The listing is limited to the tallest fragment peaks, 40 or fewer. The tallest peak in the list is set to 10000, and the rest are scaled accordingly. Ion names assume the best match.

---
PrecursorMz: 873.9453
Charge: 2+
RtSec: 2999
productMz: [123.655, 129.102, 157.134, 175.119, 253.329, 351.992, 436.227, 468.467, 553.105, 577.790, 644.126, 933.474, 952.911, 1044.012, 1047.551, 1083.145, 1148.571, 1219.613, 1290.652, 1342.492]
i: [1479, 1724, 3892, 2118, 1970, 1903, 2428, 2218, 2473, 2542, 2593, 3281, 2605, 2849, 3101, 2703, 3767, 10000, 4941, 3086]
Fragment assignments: 157.134 = a2; 175.119 = y1; 436.227 = y3; 933.474 = y8; 1047.551 = y9; 1148.571 = y10; 1219.613 = y11; 1290.652 = y12
Likeliest peptide: ALGNTAATNGLQQAFNR [good, 90%]
Mods: none
Formula: C73H119N25O25
Precursor error: -2.8 ppm
Bond coverage: 7 of 16
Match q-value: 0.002
Measured neutral mass: 1745.876 Da

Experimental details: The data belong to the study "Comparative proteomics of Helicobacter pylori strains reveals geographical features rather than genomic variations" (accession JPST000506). Sample conditions: organism: Helicobacter pylori. The digest was prepared with trypsin.